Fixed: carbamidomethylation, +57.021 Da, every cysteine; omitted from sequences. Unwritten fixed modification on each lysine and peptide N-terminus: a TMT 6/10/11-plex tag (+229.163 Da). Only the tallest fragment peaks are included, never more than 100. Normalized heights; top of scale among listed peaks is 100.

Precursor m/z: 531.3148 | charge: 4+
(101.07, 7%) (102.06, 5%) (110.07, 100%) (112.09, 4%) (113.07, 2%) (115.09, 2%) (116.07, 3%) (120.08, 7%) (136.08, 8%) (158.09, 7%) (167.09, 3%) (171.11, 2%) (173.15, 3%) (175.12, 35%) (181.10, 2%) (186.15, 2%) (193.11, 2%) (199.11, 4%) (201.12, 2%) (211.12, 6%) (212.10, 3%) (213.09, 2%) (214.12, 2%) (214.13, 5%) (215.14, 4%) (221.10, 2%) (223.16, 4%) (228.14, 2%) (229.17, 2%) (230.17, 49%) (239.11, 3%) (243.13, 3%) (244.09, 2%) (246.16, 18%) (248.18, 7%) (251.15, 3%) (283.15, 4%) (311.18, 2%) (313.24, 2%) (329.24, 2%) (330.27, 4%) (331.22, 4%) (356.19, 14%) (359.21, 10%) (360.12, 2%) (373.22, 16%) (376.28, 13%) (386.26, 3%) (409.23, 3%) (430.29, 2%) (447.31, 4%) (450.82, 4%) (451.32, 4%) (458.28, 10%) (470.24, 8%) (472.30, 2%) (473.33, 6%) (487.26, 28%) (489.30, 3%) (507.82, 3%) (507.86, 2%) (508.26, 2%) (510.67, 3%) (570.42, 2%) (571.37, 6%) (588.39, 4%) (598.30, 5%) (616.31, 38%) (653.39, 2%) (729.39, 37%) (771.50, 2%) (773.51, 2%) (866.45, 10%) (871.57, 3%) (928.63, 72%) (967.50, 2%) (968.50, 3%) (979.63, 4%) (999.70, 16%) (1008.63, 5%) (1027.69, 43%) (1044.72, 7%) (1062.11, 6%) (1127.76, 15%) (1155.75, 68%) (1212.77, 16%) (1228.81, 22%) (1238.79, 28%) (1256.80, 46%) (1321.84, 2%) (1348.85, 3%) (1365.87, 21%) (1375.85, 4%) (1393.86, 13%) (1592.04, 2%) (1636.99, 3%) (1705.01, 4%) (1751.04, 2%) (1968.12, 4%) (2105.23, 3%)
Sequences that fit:
1. EVLKVQTHLENPTR, probability 99%
Mods: only the fixed ones | Molecular formula: C88[13C]8H162N24[15N]2O27 | Calculated monoisotopic mass: 2121.2312 Da | Mass error: -0.5 ppm | Backbone bonds with an ion: 12 of 13 | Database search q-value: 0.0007 | Species: Homo sapiens | Observed mass: 2121.230 Da | Order not fixed by the main ion series: P12-T13
Peak labels:
| m/z | ion |
|---|---|
| 110.07 | imm H |
| 928.63 | b(4)+ |
| 1155.75 | b(6)+ |
| 230.17 | intact tag |
| 1256.80 | b(7)+ |
| 1027.69 | b(5)+ |
| 616.31 | y(5)+ |
| 729.39 | y(6)+ |
| 175.12 | y(1)+ |
| 1238.79 | b(7)-H2O+ |
| 487.26 | y(4)+ |
| 1228.81 | a(7)+ |
| 1365.87 | a(8)+ |
| 373.22 | y(3)+ |
| 999.70 | a(5)+ |
| 1127.76 | a(6)+ |
| 356.19 | y(3)-NH3+ |
| 1393.86 | b(8)+ |
| 458.28 | b(2)+ |
| 866.45 | y(7)+ |
| 359.21 | b(1)+ |
| 470.24 | y(4)-NH3+ |
| 101.07 | imm Q |
| 158.09 | y(1)-NH3+ |
| 571.37 | b(3)+ |
| 211.12 | TH-CO internal |
| 598.30 | y(5)-H2O+ |
| 102.06 | imm E |
| 1375.85 | b(8)-H2O+ |
| 112.09 | imm R-NH3 |
| 223.16 | HL-CO internal |
| 215.14 | LE-CO internal |
| 331.22 | a(1)+ |
| 199.11 | PT internal |
| 251.15 | HL internal |
| 239.11 | TH internal |
| 243.13 | LE internal |
| 212.10 | NP internal |
| 570.42 | VLK internal |
| 171.11 | PT-CO internal |
| 181.10 | PT-H2O internal |
| 430.29 | a(2)+ |
| 244.09 | EN internal |
| 967.50 | y(8)+ |
| 221.10 | TH-H2O internal |
| 228.14 | VQ internal |

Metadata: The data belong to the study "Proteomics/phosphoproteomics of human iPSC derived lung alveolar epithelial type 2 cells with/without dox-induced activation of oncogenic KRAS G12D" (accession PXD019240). Sampled organism(s): Homo sapiens. Sample conditions: strain: iPSC line with NKX2-1 GFP and SFTPC tdTomato reporters; material: iPSC-derived alveolar epithelial type 2 cells; genotype: doxycycline-inducible KRAS G12D in AAVS1; extract: whole proteome; tmt mix: doxycycline vs vehicle. The enzyme used for digestion was trypsin. Recorded on Q Exactive HF-X. Charge deconvolution was applied to those fragments whose charge was readable.